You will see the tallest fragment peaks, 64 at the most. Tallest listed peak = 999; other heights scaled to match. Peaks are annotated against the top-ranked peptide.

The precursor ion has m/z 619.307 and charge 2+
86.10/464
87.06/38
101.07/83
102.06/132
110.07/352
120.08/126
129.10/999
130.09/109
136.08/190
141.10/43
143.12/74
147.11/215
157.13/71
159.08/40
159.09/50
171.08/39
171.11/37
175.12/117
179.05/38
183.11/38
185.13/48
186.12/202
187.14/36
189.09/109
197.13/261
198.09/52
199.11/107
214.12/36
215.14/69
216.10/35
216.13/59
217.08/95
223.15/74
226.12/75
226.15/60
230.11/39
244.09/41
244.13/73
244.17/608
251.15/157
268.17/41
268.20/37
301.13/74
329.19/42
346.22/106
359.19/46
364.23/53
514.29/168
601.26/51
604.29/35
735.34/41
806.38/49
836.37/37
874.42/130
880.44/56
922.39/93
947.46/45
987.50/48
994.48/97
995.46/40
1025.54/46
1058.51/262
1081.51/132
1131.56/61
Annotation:
y1: 147.11
y5: 604.29
y8: 994.48
y9: 1081.51
b2: 244.13
y1-NH3: 130.09
b2-H2O: 226.12
a1: 129.10
a2: 216.13
Imm-N: 87.06
Imm-E: 102.06
Imm-F: 120.08
Top hit: (+57.02)-VSFDKDVNEK [tentative, 40%] or another sequence or form [tentative, 60%]
Precursor neutral mass: 1236.599 Da

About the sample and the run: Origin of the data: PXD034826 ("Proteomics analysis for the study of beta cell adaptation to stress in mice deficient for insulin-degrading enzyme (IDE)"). This one is from Mus musculus. For digestion, trypsin was used. Instrument: timsTOF. Fragments with a clear isotope pattern were recalculated as singly charged ions.